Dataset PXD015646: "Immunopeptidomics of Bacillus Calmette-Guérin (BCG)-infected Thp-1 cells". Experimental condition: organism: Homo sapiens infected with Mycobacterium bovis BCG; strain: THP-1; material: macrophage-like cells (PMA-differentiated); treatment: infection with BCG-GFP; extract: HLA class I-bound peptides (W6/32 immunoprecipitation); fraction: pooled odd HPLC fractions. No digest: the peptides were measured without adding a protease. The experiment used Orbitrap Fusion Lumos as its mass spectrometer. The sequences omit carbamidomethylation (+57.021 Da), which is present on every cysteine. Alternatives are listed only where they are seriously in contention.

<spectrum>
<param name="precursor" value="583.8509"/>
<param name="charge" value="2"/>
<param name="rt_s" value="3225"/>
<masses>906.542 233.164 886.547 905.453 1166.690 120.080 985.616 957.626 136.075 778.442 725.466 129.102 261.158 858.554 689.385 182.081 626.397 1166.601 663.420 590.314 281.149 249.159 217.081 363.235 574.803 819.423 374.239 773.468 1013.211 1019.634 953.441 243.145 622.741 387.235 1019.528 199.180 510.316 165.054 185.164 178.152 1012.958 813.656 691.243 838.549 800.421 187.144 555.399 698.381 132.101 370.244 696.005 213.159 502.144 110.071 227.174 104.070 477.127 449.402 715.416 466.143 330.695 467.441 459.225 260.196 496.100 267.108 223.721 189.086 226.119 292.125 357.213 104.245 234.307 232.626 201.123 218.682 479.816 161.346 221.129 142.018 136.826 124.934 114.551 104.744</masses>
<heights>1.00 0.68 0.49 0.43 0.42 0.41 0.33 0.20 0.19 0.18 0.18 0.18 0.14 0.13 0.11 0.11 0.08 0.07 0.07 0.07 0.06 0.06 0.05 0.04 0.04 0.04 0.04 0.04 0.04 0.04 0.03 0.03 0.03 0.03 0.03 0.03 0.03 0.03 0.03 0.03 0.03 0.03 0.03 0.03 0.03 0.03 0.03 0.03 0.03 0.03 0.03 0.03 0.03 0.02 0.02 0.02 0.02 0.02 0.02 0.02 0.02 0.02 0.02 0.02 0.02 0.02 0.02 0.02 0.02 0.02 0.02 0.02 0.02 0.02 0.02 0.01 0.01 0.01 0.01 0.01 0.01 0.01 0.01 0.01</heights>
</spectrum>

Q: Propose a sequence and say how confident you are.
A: FIKDRILVY
ID confidence: confident, 99%
Other possibilities: nothing close

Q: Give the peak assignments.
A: y1 +Y 182.081, y2 +V 281.149, y5 +RIL 663.420, y6 +D 778.442, y7 +K 906.542, y8 +I 1019.634, y8²⁺ 510.316, b2 +FI 261.158, b5²⁺ +KDR 330.695, b6 +I 773.468, b6²⁺ 387.235, b7 +L 886.547, b8 +V 985.616, b2-H2O 243.145, a2 233.164, a7 858.554, a8 957.626, prec 1166.690, int. LV-CO 185.164, int. IL-CO 199.180, int. LV 213.159, int. IL 227.174, int. IKD 357.213, immonium F 120.080, immonium Y 136.075